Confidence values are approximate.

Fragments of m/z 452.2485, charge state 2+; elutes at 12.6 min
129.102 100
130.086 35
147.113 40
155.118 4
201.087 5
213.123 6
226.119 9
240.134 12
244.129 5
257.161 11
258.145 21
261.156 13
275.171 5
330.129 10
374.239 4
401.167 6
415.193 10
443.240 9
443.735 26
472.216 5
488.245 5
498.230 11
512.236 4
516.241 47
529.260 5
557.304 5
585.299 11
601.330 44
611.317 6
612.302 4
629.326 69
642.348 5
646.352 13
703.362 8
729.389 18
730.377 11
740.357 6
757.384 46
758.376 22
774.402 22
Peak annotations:
mz,ion
147.113,y1
275.171,y2
415.193,b3
516.241,b4
629.326,b5
757.384,b6
129.102,y1-18
130.086,y1-17
257.161,y2-18
258.145,y2-17
498.230,b4-18
611.317,b5-18
612.302,b5-17
740.357,b6-17
488.245,a4
601.330,a5
729.389,a6
443.240,parent-18^2
443.735,parent-17^2
Best hit: REETLQK
Estimated confidence: tentative, 60%
Next best: none of these [tentative, 40%]
Observed mass: 902.482 Da

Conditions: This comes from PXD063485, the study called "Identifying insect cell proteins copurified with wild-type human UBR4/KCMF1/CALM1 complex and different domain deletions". The analysed material came from Trichoplusia ni. Recorded for this sample: strain: High Five cells; material: purified recombinant human UBR4/KCMF1/CALM1 complex with copurified insect proteins; extract: HisTrap affinity and size-exclusion purification. The protein sample was treated with trypsin for digestion. Acquisition: HCD on Orbitrap Exploris 480.